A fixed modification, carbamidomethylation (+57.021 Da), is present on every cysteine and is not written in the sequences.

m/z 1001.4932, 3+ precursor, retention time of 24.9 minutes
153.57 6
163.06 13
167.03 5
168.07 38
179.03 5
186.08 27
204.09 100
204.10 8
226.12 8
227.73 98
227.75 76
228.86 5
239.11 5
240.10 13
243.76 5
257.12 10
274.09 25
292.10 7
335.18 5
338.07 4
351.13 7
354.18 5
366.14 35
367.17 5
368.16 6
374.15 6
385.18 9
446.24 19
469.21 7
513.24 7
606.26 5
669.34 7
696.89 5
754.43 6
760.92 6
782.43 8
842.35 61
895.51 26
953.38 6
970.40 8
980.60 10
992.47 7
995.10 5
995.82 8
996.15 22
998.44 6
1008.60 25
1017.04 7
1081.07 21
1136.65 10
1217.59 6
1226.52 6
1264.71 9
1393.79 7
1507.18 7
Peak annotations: b5^2+ = 335.18; internal-QQP = 354.18; y3 = 374.15; internal-QQQ = 385.18; internal-PQQN[Deamidated] = 469.21; internal-QQQQ = 513.24; internal-PQQN[Deamidated]H = 606.26; b5 = 669.34; b11^2+ = 696.89; a6 = 754.43; b12^2+ = 760.92; b6 = 782.43; y7 = 842.35; b7 = 895.51; y8-NH3 = 953.38; y8 = 970.40; a8 = 980.60; precursor-NH3^3+ = 995.82; precursor-NH3^3+ iso1 = 996.15; b8 = 1008.60; b16^2+ = 1017.04; b17^2+ = 1081.07; b9 = 1136.65; y10 = 1226.52; b10 = 1264.71
Putative IDs:
1) RQQQQLLIQQQQQQQQQPQQN[Deamidated]HMS (0.85)
2) RQQQQLLIQQQQQQQQQPQQ[Deamidated]NHMS (0.05)
The peaks do not settle the modification site.
Mods: deamidation on N21
Formula: C122H200N44O43S
Precursor mass error: +1.4 ppm
Cleavages seen: 12 of 23
Neutral mass: 3001.458 Da
Order not shown by the fragments: R1-Q5, P18-N21, H22-S24

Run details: The sample was digested using trypsin. Fragment ions were generated by HCD.